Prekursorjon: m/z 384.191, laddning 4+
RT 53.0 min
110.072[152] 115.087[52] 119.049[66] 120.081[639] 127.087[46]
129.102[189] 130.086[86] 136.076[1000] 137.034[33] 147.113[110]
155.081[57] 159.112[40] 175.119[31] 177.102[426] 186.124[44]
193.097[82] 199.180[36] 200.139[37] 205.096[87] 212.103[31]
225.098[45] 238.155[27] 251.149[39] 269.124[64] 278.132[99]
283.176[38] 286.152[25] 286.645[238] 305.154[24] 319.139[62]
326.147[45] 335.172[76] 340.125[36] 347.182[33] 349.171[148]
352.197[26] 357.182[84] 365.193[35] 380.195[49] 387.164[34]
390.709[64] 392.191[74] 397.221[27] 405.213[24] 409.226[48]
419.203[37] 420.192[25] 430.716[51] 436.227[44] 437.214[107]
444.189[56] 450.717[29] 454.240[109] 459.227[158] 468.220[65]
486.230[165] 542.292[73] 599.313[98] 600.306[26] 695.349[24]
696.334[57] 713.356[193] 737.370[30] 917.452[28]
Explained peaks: y1 147.113 | y3 349.171 | y4 486.230 | y5 599.313 | y6 713.356 | y6++ 357.182 | y7++ 430.716 | y8 917.452 | y8++ 459.227 | b2 186.124 | b3 283.176 | b4 397.221 | b5 454.240 | b9++ 468.220 | y1-H2O 129.102 | y1-NH3 130.086 | y6-H2O 695.349 | y6-NH3 696.334 | y8-NH3++ 450.717 | b4-NH3 380.195 | b5-H2O 436.227 | b5-NH3 437.214 | GP-CO internal 127.087 | GP internal 155.081 | GF-CO internal 177.102 | GF internal 205.096 | PN internal 212.103 | HS internal 225.098 | LH internal 251.149 | GPN internal 269.124 | GFN internal 319.139 | GPNG internal 326.147 | HSD internal 340.125 | NLH internal 365.193 | immonium H 110.072 | immonium F 120.081 | immonium Y 136.076
Match: KGPNGYGFNLHSDK 99%
Modifications: none
Calculated monoisotopic mass: 1532.7372 Da
Intensity explained: 77%
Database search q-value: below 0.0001
Organism: Mus musculus

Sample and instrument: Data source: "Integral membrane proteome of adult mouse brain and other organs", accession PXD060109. The biological material was derived from Mus musculus. The protease here was trypsin.